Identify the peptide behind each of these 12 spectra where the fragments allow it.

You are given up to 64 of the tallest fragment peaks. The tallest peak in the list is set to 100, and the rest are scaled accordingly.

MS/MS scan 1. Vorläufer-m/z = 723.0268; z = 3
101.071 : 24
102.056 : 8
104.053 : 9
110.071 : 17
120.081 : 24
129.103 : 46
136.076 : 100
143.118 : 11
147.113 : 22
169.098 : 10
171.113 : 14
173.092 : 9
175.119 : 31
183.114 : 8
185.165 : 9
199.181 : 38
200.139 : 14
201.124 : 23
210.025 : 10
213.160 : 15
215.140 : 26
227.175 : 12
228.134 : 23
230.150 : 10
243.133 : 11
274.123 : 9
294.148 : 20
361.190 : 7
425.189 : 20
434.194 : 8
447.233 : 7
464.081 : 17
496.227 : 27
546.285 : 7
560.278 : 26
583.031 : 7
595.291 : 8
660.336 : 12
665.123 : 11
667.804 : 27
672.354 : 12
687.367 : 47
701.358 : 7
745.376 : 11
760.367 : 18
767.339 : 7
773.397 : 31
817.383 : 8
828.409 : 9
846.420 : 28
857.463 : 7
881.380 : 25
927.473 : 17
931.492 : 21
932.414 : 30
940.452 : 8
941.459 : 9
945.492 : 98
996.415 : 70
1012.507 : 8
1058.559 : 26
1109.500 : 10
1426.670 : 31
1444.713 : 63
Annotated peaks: y1 = 147.113, y2 = 294.148, y3 = 425.189, y4 = 496.227, y5 = 595.291, y7 = 767.339, y9 = 881.380, y10 = 996.415, y11 = 1109.500, y18 2+ = 941.459, b2 = 173.092, b7 = 745.376, b8 = 846.420, b9 = 945.492, b10 = 1058.559, b13 2+ = 672.354, y1-H2O = 129.103, y2-CH4SO = 230.150, y3-CH4SO = 361.190, y9-CH4SO = 817.383, y10-CH4SO = 932.414, y15-H2O 2+ = 760.367, b8-H2O = 828.409, b9-H2O = 927.473, imm. M = 104.053
Peptide candidates:
- ATITKDDTVLLN(deam)GGGDVAMM(ox)K (confidence 95%)
Explained intensity: 42% | Cleavages seen: 15 of 20

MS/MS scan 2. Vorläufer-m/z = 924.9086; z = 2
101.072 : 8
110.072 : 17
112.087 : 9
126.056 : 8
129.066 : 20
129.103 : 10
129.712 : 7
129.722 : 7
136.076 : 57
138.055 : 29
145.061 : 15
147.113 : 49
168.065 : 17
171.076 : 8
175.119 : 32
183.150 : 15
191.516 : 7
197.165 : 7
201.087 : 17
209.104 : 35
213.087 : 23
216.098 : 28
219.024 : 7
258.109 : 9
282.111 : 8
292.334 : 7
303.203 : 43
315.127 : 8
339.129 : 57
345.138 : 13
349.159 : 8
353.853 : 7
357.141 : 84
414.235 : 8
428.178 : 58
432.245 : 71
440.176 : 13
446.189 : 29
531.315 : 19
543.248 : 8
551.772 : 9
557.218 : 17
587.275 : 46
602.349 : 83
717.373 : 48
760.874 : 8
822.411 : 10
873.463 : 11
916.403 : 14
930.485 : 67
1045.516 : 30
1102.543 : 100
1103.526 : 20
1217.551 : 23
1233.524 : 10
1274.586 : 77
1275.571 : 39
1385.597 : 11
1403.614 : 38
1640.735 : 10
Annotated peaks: y1 = 147.113, y3 = 303.203, y4 = 432.245, y5 = 531.315, y6 = 602.349, y7 = 717.373, y9 = 873.463, y10 = 930.485, y11 = 1045.516, y12 = 1102.543, y12 2+ = 551.772, y13 = 1217.551, y14 = 1274.586, y15 = 1403.614, b5 = 446.189, y1-H2O = 129.103, y4-H2O = 414.235, b2-H2O = 213.087, b4-H2O = 357.141, b5-H2O = 428.178, b6-H2O = 557.218, precursor-NH3 2+ = 916.403, int(GA-CO) = 101.072, int(GA) = 129.066, int(SG) = 145.061, int(AE) = 201.087, int(SGA) = 216.098, int(GAE) = 258.109, int(GAEG) = 315.127, int(SGAE) = 345.138
Peptide candidates:
- ETSGAEGDGN(deam)GGVDAVEGVK (confidence 99%)
Explained intensity: 66% | Cleavages seen: 13 of 19

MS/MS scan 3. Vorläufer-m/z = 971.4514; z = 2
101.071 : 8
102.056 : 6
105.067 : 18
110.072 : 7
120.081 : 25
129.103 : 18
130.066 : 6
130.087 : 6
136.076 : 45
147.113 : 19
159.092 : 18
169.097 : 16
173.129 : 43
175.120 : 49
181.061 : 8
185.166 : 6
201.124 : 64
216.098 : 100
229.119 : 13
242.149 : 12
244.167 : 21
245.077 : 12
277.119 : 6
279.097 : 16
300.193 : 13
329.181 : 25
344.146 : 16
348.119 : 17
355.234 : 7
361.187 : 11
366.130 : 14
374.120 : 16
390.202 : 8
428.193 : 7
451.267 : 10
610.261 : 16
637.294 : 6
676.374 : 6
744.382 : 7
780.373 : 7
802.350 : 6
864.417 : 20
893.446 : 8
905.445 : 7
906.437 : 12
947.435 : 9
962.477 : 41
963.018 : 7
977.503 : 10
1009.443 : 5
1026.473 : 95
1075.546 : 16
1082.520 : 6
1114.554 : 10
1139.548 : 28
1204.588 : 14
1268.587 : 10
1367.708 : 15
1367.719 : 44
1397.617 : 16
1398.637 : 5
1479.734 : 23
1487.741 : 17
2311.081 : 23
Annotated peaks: y1 = 175.120, y3 = 451.267, y9 = 1026.473, y10 = 1139.548, y11 = 1268.587, b2 = 201.124, b3 = 300.193, b7 = 802.350, y8-CH4SO = 905.445, y9-CH4SO = 962.477, y9-NH3 = 1009.443, a2 = 173.129, int(VED) = 344.146, int(EDE) = 374.120, imm. E = 102.056, imm. Y = 136.076
Peptide candidates:
- SIVEDEEIGNDAAM(ox)YIR with an M+1 precursor (confidence 99%)
Explained intensity: 39% | Cleavages seen: 7 of 16

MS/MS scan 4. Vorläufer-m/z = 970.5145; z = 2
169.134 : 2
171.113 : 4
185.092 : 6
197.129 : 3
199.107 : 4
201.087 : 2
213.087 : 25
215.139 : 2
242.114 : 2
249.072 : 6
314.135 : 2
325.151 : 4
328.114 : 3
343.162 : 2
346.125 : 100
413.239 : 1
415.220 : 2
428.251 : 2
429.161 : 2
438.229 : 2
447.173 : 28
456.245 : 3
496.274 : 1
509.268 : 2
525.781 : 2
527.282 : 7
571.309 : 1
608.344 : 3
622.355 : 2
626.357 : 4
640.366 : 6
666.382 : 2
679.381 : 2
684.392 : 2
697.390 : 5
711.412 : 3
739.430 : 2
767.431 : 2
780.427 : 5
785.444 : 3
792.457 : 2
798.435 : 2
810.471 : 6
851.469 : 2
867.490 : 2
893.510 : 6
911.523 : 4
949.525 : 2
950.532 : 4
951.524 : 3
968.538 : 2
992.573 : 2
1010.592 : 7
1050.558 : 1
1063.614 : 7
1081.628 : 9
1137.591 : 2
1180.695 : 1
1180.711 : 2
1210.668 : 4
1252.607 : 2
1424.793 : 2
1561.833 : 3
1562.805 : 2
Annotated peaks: y2 = 249.072, y3 = 346.125, y4 = 447.173, b2 = 171.113, b7 = 626.357, b8 = 697.390, b9 = 810.471, b10 = 867.490, b11 = 968.538, b12 = 1081.628, b13 = 1180.695, y3-H2O = 328.114, y4-H2O = 429.161, b7-H2O = 608.344, b8-H2O = 679.381, b9-H2O = 792.457, b11-H2O = 950.532, b12-H2O = 1063.614, int(PD-CO) = 185.092, int(TI-H2O) = 197.129, int(TP) = 199.107, int(AE) = 201.087, int(PD) = 213.087, int(TI) = 215.139, int(PGS) = 242.114, int(TPD) = 314.135, int(PGST) = 343.162, int(LVAE) = 413.239, int(AEIT) = 415.220, int(PGSTI) = 456.245, int(PGSTIA) = 527.282
Peptide candidates:
- VAPGSTIALGTLVAEITPDD (confidence 99%)
Explained intensity: 74% | Cleavages seen: 11 of 19

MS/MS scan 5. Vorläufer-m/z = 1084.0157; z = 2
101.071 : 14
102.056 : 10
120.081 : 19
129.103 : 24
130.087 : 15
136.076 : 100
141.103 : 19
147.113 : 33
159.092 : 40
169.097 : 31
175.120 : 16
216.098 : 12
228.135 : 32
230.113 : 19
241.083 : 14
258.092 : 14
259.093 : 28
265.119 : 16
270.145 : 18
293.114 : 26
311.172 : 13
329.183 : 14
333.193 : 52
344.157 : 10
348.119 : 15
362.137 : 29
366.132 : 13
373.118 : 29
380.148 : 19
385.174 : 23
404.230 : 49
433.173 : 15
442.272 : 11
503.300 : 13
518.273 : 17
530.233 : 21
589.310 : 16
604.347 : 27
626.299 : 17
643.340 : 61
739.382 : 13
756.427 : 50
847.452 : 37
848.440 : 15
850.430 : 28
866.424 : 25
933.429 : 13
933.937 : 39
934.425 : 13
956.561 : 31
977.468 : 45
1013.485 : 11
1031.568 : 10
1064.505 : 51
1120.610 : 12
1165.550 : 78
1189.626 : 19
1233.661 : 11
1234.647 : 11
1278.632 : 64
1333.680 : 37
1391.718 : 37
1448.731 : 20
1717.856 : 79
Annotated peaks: y1 = 175.120, y4 = 442.272, y6 = 643.340, y7 = 756.427, y9 = 956.561, y11 = 1234.647, y16 2+ = 933.937, b2-H2O = 169.097, int(N(deam)YT-H2O) = 362.137, int(PC(cam)D) = 373.118, int(N(deam)YT) = 380.148, imm. E = 102.056, imm. Y = 136.076
Peptide candidates:
- VSLPC(cam)DMEN(deam)YTVLSNGPLR with an M+1 precursor (confidence 80%)

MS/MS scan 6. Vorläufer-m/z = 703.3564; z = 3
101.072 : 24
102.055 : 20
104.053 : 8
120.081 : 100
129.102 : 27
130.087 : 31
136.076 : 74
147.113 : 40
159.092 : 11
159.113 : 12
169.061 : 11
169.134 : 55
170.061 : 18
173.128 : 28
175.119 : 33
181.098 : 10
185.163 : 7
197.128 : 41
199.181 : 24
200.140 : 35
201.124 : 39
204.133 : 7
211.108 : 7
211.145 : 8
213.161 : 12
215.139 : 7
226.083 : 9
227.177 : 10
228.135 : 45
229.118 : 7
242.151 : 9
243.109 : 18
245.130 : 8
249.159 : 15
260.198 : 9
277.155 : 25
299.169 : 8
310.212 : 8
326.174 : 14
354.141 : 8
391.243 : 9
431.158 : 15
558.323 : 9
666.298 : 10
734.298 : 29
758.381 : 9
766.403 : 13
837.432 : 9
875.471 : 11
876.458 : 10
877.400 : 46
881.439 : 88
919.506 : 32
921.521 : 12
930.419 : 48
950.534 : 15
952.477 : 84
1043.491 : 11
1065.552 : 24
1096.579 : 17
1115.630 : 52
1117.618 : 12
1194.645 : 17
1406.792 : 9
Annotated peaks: y1 = 147.113, y2 = 260.198, y7 = 766.403, y8 = 881.439, y9 = 952.477, y10 = 1065.552, b7 = 734.298, b9 = 930.419, b10 = 1043.491, y1-H2O = 129.102, y1-NH3 = 130.087, b2-H2O = 169.061, b4-H2O = 431.158, a1 = 102.055, int(PVL) = 310.212, imm. F = 120.081
Peptide candidates:
- EGFDLGDPVLLAN(deam)GNSFTIK (confidence 90%)
Explained intensity: 38% | Cleavages seen: 8 of 19

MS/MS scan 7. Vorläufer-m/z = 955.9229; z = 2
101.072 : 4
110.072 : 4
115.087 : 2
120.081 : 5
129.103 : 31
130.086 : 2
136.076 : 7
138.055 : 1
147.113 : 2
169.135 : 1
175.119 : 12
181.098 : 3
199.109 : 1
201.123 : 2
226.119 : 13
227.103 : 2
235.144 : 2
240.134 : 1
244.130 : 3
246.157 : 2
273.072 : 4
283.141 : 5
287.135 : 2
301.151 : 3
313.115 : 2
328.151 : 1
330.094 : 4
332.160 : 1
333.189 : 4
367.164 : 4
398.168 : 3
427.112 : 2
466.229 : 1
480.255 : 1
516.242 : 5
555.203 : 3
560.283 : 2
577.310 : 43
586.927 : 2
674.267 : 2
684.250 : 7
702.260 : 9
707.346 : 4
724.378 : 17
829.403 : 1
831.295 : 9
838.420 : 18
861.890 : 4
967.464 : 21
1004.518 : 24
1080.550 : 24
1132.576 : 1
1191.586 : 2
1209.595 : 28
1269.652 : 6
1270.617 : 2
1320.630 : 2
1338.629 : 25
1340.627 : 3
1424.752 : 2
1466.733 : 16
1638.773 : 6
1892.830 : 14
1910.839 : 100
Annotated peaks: y1 = 175.119, y2 = 246.157, y3 = 333.189, y4 = 480.255, y5 = 577.310, y6 = 724.378, y7 = 838.420, y8 = 967.464, y9 = 1080.550, y10 = 1209.595, y11 = 1338.629, y12 = 1466.733, y14 = 1638.773, b2 = 273.072, b3 = 330.094, b6 = 702.260, b7 = 831.295, y5-NH3 = 560.283, y6-NH3 = 707.346, y10-H2O = 1191.586, y11-H2O = 1320.630, b4-H2O = 427.112, b5-H2O = 555.203, b6-H2O = 684.250, a6 = 674.267, precursor = 1910.839, int(DK) = 244.130, int(GDK) = 301.151, int(PFS) = 332.160, imm. F = 120.081
Peptide candidates:
- (fo)-EDGDKEELENFPFSAR (confidence 90%)
Explained intensity: 70% | Cleavages seen: 14 of 15

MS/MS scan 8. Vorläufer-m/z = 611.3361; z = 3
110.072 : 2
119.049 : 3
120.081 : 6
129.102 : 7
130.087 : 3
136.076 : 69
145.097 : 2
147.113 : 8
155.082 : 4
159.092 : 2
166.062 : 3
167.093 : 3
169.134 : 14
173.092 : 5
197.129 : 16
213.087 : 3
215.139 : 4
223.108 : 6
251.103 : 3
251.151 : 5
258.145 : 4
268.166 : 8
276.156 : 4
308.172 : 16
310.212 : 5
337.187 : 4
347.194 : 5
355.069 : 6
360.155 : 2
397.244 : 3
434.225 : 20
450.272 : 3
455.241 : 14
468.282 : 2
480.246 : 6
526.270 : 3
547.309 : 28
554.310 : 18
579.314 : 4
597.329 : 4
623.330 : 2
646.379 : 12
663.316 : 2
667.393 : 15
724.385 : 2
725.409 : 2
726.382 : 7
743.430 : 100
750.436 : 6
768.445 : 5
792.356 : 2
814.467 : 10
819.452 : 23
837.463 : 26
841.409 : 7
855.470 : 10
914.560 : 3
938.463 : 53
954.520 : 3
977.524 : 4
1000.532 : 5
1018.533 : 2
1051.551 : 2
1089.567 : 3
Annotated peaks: y1 = 147.113, y2 = 276.156, y3 = 347.194, y4 = 434.225, y5 = 547.309, y6 = 646.379, y7 = 743.430, y8 = 814.467, y9 = 977.524, b2 = 308.172, b3 = 455.241, b4 = 554.310, b5 = 667.393, b6 = 768.445, b7 = 855.470, b8 = 1018.533, b9 = 1089.567, y1-H2O = 129.102, y1-NH3 = 130.087, y2-H2O = 258.145, b6-H2O = 750.436, b7-H2O = 837.463, b8-H2O = 1000.532, int(PV-CO) = 169.134, int(PV) = 197.129, int(LT) = 215.139, int(SY-CO) = 223.108, int(SY) = 251.103, int(APV) = 268.166, int(PVI) = 310.212, int(PVIS) = 397.244, int(PVISA) = 468.282, int(PVISAE) = 597.329, imm. H = 110.072, imm. F = 120.081, imm. Y = 136.076
Peptide candidates:
- IH(cam)FVLTSYAPVISAEK (confidence 60%)
- (cam)-IHFVLTSYAPVISAEK (confidence 15%)

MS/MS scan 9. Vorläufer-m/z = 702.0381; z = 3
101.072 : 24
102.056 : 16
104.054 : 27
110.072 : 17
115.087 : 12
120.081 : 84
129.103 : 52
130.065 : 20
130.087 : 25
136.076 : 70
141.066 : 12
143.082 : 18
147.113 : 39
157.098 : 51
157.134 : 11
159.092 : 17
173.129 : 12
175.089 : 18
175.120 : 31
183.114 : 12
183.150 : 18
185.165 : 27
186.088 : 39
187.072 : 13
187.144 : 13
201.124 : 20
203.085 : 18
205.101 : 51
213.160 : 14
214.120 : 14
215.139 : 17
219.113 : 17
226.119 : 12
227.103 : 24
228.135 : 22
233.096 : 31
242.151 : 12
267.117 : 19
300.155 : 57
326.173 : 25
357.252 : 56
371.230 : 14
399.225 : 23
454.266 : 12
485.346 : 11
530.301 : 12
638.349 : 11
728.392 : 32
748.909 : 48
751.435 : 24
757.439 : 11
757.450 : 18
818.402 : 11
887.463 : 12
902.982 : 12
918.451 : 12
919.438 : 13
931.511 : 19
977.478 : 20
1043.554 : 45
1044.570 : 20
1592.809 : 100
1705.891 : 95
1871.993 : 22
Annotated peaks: y1 = 147.113, y3 = 357.252, y14 = 1592.809, y15 = 1705.891, y16 2+ = 902.982, b2 = 187.072, b3 = 300.155, b4 = 399.225, y1-H2O = 129.103, y1-NH3 = 130.087, a4 = 371.230, int(IGA) = 242.151, imm. Q = 101.072, imm. Y = 136.076
Peptide candidates:
- ADLVIGAYRDQN(deam)GLPYPLK (confidence 35%)

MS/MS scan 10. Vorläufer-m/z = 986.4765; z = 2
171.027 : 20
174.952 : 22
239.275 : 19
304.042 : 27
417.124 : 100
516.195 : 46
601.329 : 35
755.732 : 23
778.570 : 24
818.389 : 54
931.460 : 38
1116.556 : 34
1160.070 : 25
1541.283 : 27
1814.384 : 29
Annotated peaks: y5 = 601.329, y7 = 818.389, y8 = 931.460, y10 = 1116.556, b2 = 304.042, b3 = 417.124, b4 = 516.195
Peptide candidates:
- C(pyrocam)C(cam)IVQLVNAIGC(cam)PIESR (confidence 40%)

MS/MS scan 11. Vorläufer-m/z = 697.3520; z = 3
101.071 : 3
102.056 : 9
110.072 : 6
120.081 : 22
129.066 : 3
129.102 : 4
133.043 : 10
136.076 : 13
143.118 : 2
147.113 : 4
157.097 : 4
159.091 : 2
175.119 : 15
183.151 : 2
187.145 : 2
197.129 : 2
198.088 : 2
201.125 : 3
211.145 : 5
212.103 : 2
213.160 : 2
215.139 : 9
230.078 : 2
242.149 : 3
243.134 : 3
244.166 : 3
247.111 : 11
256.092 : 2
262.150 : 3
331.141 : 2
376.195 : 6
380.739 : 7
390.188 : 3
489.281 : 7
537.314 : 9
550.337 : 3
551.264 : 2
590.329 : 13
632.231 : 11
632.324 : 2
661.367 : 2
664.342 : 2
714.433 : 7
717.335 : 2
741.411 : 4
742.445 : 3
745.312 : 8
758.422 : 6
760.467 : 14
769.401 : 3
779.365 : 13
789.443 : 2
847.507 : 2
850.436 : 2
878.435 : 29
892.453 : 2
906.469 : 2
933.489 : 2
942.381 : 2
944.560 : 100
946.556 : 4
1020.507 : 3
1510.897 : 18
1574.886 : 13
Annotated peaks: y1 = 175.119, y4 = 550.337, y6 = 760.467, y6 2+ = 380.739, y7 = 847.507, y8 = 944.560, b6 = 632.231, b7 = 745.312, int(C(cam)GI) = 331.141, imm. Q = 101.071, imm. E = 102.056, imm. C(cam) = 133.043, imm. Y = 136.076
Peptide candidates:
- N(deam)GEC(cam)GIIQC(cam)LPSPIYLVR (confidence 85%)
Explained intensity: 42% | Cleavages seen: 7 of 17

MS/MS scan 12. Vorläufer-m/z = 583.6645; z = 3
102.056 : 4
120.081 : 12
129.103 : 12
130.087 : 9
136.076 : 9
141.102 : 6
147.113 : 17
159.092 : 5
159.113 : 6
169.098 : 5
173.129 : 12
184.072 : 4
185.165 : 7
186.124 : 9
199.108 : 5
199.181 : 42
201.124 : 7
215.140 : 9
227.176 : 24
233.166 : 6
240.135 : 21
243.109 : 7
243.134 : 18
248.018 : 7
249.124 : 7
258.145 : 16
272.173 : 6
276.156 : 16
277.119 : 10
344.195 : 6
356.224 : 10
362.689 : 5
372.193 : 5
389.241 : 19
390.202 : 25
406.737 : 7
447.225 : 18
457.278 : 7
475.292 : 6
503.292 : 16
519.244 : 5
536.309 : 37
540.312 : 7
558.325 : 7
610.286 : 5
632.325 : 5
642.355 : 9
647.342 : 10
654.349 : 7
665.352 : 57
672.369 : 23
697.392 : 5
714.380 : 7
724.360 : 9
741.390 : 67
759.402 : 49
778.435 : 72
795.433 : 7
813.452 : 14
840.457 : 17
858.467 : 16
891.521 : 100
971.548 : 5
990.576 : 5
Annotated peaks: y1 = 147.113, y2 = 276.156, y3 = 389.241, y4 = 536.309, y5 = 665.352, y6 = 778.435, y7 = 891.521, b3 = 344.195, b4 = 457.278, b5 = 558.325, b6 = 672.369, b7 = 759.402, b8 = 858.467, b9 = 971.548, y1-H2O = 129.103, y1-NH3 = 130.087, y2-H2O = 258.145, y5-H2O = 647.342, b2-NH3 = 240.135, b5-H2O = 540.312, b7-H2O = 741.390, b8-H2O = 840.457, int(SL-CO) = 173.129, int(LI-CO) = 199.181, int(SL) = 201.124, int(LT) = 215.140, int(LI) = 227.176, int(IE) = 243.134, int(EF-CO) = 249.124, int(EF) = 277.119, int(IEF-H2O) = 372.193, int(IEF) = 390.202, int(EFLE) = 519.244, imm. E = 102.056, imm. F = 120.081
Peptide candidates:
- AK(cam)SLTNSVLIEFLEK (confidence 60%)
- (cam)-AKSLTNSVLIEFLEK (confidence 15%)

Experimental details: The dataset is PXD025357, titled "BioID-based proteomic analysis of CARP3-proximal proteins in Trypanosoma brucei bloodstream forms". This sample is of Trypanosoma brucei origin. The peptides result from digestion with trypsin. Mass spectrometer used: Q Exactive. Note that fragments of known charge are reported as if singly charged.